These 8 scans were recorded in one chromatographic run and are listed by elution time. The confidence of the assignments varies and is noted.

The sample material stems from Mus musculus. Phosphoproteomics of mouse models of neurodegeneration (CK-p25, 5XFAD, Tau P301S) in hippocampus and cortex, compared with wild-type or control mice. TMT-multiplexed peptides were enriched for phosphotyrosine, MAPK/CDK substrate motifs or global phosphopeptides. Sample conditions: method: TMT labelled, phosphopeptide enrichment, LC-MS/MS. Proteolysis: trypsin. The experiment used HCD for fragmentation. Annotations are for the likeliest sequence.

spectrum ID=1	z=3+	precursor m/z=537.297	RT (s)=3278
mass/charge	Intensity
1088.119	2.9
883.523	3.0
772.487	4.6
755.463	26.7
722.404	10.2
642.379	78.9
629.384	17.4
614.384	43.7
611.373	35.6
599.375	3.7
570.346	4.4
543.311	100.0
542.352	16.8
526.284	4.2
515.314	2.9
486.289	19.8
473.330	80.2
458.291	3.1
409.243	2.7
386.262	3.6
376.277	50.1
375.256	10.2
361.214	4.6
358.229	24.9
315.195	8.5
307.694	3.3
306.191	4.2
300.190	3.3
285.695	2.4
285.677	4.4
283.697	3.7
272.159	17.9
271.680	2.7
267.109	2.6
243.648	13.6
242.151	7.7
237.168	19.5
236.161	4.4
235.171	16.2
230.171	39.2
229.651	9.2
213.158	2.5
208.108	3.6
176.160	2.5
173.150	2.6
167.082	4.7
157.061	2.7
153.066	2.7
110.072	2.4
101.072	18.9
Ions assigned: 376.277 = y1+; 473.330 = y2+; 237.168 = y2++; 358.229 = b1+; 486.289 = b2+; 543.311 = b3+; 642.379 = b4+; 755.463 = b5+; 883.523 = b6+; 542.352 = y3-H3PO4+; 271.680 = y3-H3PO4++; 629.384 = y4-H3PO4+; 315.195 = y4-H3PO4++; 526.284 = b3-NH3+; 458.291 = a2+; 515.314 = a3+; 614.384 = a4+; 242.151 = int LQ; 101.072 = immonium Q; 230.171 = tag ion
Proposed peptide: (+229.16)-QQGVLQSS(+79.97)PK(+229.16)
Estimated confidence: 98%
Mods: a TMT 6/10/11-plex tag on the N-terminus, phosphorylation on S8 and a TMT 6/10/11-plex tag on K10
Calculated monoisotopic mass: 1608.8642 Da

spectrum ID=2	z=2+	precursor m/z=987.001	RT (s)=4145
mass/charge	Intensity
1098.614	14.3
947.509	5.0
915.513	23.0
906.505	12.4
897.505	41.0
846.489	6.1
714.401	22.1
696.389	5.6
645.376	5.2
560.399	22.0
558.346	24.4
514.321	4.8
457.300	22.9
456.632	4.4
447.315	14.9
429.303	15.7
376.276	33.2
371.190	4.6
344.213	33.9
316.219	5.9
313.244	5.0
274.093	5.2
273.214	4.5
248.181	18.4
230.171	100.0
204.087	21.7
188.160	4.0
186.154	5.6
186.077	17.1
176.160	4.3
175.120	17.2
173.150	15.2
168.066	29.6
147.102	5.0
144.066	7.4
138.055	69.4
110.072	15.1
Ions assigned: 376.276 = y1+; 447.315 = y2+; 560.399 = y3+; 846.489 = y6+; 344.213 = b1+; 457.300 = b2+; 558.346 = b3+; 645.376 = b4+; 714.401 = b5-H3PO4+; 316.219 = a1+; 429.303 = a2+; 230.171 = tag ion
Proposed peptide: (+229.16)-NLTSS(+79.97)PAM(+15.99)NGDLAK(+229.16)
Estimated confidence: 95%
Mods: a TMT 6/10/11-plex tag on the N-terminus, phosphorylation on S5, oxidation on M8 and a TMT 6/10/11-plex tag on K14
Calculated monoisotopic mass: 1971.9742 Da
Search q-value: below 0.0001

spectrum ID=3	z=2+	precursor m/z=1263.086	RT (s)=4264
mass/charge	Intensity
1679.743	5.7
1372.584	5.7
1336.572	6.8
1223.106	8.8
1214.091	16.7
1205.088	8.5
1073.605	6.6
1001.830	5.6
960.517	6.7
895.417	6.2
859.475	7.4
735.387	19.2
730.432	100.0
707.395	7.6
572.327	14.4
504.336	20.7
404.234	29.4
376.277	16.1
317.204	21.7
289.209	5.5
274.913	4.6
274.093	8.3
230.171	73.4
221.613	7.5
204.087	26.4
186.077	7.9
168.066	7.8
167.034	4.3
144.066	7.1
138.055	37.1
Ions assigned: 376.277 = y1+; 504.336 = y2+; 730.432 = y4+; 859.475 = y5+; 960.517 = y6+; 1073.605 = y7+; 317.204 = b1+; 404.234 = b2+; 572.327 = b4+; 735.387 = b5+; 895.417 = b6+; 289.209 = a1+; 707.395 = a5+; 1214.091 = parent-H3PO4++; 230.171 = tag ion
Proposed peptide: (+229.16)-SSPAYC(+57.02)TS(+79.97)SSDITEPEQK(+229.16)
Estimated confidence: 30%
Other possibilities: (+229.16)-SSPAYC(+57.02)T(+79.97)SSSDITEPEQK(+229.16), probability 25%; (+229.16)-SSPAYC(+57.02)TSS(+79.97)SDITEPEQK(+229.16), probability 25%; (+229.16)-SSPAYC(+57.02)TSSS(+79.97)DITEPEQK(+229.16), probability 20%
Localization is not certain.

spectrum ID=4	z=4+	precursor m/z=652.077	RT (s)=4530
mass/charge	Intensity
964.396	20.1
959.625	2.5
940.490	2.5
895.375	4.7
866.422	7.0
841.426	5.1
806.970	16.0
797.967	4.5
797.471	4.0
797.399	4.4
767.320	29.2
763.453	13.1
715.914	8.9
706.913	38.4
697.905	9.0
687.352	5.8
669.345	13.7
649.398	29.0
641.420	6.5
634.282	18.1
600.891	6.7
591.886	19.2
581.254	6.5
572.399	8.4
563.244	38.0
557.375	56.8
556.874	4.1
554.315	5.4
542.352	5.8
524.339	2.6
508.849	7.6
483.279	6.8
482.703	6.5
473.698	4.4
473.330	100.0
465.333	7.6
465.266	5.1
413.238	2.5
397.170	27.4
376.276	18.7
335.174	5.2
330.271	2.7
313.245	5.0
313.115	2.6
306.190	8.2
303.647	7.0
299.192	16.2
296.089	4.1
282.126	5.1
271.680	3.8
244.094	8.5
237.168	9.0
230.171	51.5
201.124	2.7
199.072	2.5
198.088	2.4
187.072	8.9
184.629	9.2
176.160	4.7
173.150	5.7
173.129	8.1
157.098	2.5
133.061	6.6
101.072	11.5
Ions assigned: 376.276 = y1+; 473.330 = y2+; 237.168 = y2++; 572.399 = y3+; 465.333 = y4++; 508.849 = y5++; 557.375 = y6++; 397.170 = b1+; 581.254 = b3+; 767.320 = b5+; 895.375 = b6+; 591.886 = y7-H3PO4++; 649.398 = y8-H3PO4++; 706.913 = y9-H3PO4++; 763.453 = y10-H3PO4++; 806.970 = y11-H3PO4++; 483.279 = b3-H3PO4+; 563.244 = b3-H2O+; 554.315 = b4-H3PO4+; 634.282 = b4-H2O+; 669.345 = b5-H3PO4+; 797.399 = b6-H3PO4+; 964.396 = b7-H2O+; 173.129 = int SL-CO; 187.072 = int AD; 201.124 = int SL; 244.094 = int DQ; 524.339 = int PSK(+229.16)-H2O; 542.352 = int PSK(+229.16); 641.420 = int PSK(+229.16)V; 101.072 = immonium Q; 230.171 = tag ion
Proposed peptide: (+229.16)-S(+79.97)PSADQSLDDS(+79.97)PSK(+229.16)VPK(+229.16)
Estimated confidence: 95%
Other possibilities: (+229.16)-S(+79.97)PSADQS(+79.97)LDDSPSK(+229.16)VPK(+229.16), probability 5%
Localization is not certain.
Mods: a TMT 6/10/11-plex tag on the N-terminus, phosphorylation on S1, phosphorylation on S11, a TMT 6/10/11-plex tag on K14 and a TMT 6/10/11-plex tag on K17
Calculated monoisotopic mass: 2604.2694 Da
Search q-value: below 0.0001

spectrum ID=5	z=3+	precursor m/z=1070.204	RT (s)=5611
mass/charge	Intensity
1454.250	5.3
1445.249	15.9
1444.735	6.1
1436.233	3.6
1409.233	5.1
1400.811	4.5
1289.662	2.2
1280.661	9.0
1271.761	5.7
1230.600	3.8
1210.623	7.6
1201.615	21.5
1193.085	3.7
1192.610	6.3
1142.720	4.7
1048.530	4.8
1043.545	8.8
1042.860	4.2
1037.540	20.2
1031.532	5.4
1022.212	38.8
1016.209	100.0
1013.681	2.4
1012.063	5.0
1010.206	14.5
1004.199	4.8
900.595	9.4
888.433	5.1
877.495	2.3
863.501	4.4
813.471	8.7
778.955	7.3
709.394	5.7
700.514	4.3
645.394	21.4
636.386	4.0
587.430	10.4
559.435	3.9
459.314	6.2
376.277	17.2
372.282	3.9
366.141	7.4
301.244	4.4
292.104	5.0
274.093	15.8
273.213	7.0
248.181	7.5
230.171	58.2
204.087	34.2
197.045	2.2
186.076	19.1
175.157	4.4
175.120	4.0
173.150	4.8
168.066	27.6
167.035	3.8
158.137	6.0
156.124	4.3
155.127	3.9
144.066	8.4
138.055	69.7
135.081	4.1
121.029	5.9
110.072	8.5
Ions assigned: 376.277 = y1+; 709.394 = y3+; 587.430 = b1+; 700.514 = b2+; 900.595 = b4+; 1013.681 = b5+; 1142.720 = b6+; 1271.761 = b7+; 636.386 = b7++; 1400.811 = b8+; 778.955 = b9++; 1193.085 = b17++; 459.314 = y2-CH4SO+; 645.394 = y3-CH4SO+; 1048.530 = y7-CH4SO+; 813.471 = b10-H3PO4++; 877.495 = b11-H3PO4++; 1201.615 = b18-H3PO4++; 559.435 = a1+; 1037.540 = parent-H3PO4+++; 230.171 = tag ion
Proposed peptide: (+229.16)-K(+229.16)IAELEEERS(+79.97)QGSTSNSDWM(+15.99)K(+229.16)
Estimated confidence: 90%
Mods: a TMT 6/10/11-plex tag on the N-terminus, a TMT 6/10/11-plex tag on K1, phosphorylation on S10, oxidation on M20 and a TMT 6/10/11-plex tag on K21
Calculated monoisotopic mass: 3207.5728 Da
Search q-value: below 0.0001

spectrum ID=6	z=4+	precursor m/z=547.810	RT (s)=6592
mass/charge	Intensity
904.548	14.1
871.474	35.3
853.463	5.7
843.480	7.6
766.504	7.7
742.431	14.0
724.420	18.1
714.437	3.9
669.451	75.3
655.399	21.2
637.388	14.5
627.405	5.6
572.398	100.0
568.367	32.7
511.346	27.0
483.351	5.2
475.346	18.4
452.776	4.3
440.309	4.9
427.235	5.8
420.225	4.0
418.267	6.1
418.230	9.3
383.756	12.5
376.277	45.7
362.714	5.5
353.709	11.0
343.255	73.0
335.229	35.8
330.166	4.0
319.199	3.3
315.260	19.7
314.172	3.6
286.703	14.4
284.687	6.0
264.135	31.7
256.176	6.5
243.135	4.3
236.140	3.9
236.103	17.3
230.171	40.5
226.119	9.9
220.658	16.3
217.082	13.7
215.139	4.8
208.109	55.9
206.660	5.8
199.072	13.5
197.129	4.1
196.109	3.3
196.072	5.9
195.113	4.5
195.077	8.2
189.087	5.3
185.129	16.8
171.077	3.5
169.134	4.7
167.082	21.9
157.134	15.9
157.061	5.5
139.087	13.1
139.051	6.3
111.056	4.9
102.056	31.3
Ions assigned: 376.277 = y1+; 475.346 = y2+; 572.398 = y3+; 286.703 = y3++; 669.451 = y4+; 335.229 = y4++; 766.504 = y5+; 383.756 = y5++; 420.225 = y14++++; 343.255 = b1+; 440.309 = b2+; 511.346 = b3+; 568.367 = b4+; 655.399 = b5+; 742.431 = b6+; 871.474 = b7+; 418.267 = y6-H3PO4++; 637.388 = b5-H2O+; 724.420 = b6-H2O+; 853.463 = b7-H2O+; 315.260 = a1+; 483.351 = a3+; 627.405 = a5+; 714.437 = a6+; 843.480 = a7+; 157.134 = int LA-CO; 169.134 = int PV-CO; 185.129 = int LA; 189.087 = int SE-CO; 195.113 = int PP; 197.129 = int PV; 199.072 = int SE-H2O; 215.139 = int EL-CO; 217.082 = int SE; 226.119 = int PAG; 243.135 = int EL; 314.172 = int ELA; 330.166 = int SEL; 102.056 = immonium E; 230.171 = tag ion
Proposed peptide: (+229.16)-LPAGSSELALSS(+79.97)PPPVK(+229.16)
Estimated confidence: 90%
Other possibilities: (+229.16)-LPAGSSELALS(+79.97)SPPPVK(+229.16), probability 5%
Localization is not certain.
Mods: a TMT 6/10/11-plex tag on the N-terminus, phosphorylation on S12 and a TMT 6/10/11-plex tag on K17
Calculated monoisotopic mass: 2187.1958 Da

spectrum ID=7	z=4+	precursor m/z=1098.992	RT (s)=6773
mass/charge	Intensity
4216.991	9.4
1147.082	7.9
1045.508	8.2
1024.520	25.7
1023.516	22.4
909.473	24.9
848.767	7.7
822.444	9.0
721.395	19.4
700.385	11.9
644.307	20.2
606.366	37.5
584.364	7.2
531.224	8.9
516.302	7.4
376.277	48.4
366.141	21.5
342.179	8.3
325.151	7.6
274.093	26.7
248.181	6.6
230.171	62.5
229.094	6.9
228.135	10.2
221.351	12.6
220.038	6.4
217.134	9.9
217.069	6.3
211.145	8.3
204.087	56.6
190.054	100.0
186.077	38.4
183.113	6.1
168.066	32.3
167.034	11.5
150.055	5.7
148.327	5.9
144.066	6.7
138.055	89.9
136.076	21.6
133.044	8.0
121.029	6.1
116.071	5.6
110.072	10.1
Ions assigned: 376.277 = y1+; 606.366 = y3+; 721.395 = y4+; 822.444 = y5+; 909.473 = y6+; 1023.516 = y7+; 190.054 = b1+; 531.224 = b4+; 644.307 = b5+; 342.179 = int LNN; 584.364 = int PK(+229.16)E; 133.044 = immonium C(cam); 230.171 = tag ion; 1024.520 = y7+ isotope
Proposed peptide: (+42.01)-M(+15.99)LNNLTDC(+57.02)EDGDGGANPGDGNPK(+229.16)ESS(+79.97)PFINSTDTEK(+229.16)
Estimated confidence: 65%
Other possibilities: (+42.01)-M(+15.99)LNNLTDC(+57.02)EDGDGGANPGDGNPK(+229.16)ES(+79.97)SPFINSTDTEK(+229.16), probability 15%; (+42.01)-M(+15.99)LNNLT(+79.97)DC(+57.02)EDGDGGANPGDGNPK(+229.16)ESSPFINSTDTEK(+229.16), probability 10%
Localization is not certain.

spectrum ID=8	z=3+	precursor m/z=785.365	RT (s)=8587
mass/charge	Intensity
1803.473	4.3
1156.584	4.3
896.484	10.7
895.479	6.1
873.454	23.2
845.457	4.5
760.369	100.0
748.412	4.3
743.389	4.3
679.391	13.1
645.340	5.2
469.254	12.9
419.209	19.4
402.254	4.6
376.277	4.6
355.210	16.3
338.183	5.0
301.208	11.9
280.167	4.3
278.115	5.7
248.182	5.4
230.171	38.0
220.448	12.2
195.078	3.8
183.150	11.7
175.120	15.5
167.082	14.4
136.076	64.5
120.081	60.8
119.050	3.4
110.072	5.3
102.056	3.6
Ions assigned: 175.120 = y1+; 419.209 = y3+; 743.389 = y6+; 301.208 = b1+; 402.254 = b2+; 645.340 = b4+; 760.369 = b5+; 873.454 = b6+; 355.210 = y3-CH4SO+; 469.254 = y4-CH4SO+; 679.391 = y6-CH4SO+; 845.457 = a6+; 278.115 = int YN; 102.056 = immonium E; 120.081 = immonium F; 136.076 = immonium Y; 230.171 = tag ion
Proposed peptide: (+229.16)-ATENDIYNFFS(+79.97)PLNPM(+15.99)R
Estimated confidence: 70%
Other possibilities: (+229.16)-ATENDIY(+79.97)NFFSPLNPM(+15.99)R, probability 30%
Localization is not certain.